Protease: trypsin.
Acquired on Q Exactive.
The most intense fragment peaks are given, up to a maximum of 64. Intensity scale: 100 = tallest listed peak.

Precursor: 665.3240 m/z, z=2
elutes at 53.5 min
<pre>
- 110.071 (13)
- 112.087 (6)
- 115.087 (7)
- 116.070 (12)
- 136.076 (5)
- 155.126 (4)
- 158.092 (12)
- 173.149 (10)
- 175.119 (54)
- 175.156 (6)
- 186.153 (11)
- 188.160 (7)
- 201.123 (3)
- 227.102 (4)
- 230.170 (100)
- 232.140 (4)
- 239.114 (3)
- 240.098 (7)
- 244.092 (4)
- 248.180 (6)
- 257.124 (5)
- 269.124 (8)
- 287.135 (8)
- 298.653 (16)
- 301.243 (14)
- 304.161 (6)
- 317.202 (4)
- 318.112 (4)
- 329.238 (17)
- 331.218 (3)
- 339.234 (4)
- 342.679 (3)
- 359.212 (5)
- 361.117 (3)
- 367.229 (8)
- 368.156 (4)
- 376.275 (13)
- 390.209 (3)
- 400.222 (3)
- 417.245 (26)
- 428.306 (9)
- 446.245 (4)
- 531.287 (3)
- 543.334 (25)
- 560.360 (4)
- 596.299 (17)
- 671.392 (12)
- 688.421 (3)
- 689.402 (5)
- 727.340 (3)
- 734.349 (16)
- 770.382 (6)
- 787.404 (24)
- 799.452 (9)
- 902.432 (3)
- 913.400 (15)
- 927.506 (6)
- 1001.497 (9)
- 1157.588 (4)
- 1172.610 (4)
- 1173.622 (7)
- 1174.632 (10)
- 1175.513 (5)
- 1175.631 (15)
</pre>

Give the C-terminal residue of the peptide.
R = arginine.

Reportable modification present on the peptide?
Yes, it has a TMT 6/10/11-plex tag on the N-terminus.

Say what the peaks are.
175.119: y1 +R
304.161: y2 +E
417.245: y3 +L
734.349: y6 +MAD
367.229: b1 +[TMT6plex]-H
596.299: b3 +ND
727.340: b4 +M
913.400: b6 +AD
158.092: y1-NH3
287.135: y2-NH3
400.222: y3-NH3
339.234: a1
318.112: internal DMA
361.117: internal NDM
110.071: imm(H)
112.087: imm(R-NH3)
230.170: cleaved tag

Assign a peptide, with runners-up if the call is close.
#1 [TMT6plex]-HNDMADLER	99%

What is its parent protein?
Serine palmitoyltransferase 1 (SPTLC1, O15269), residues 211 to 219.

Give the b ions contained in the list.
b1, b3, b4 and b6.

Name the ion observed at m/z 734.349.
Identity of m/z 734.349: y6 - the last 6 residues (MADLER), charge 1+.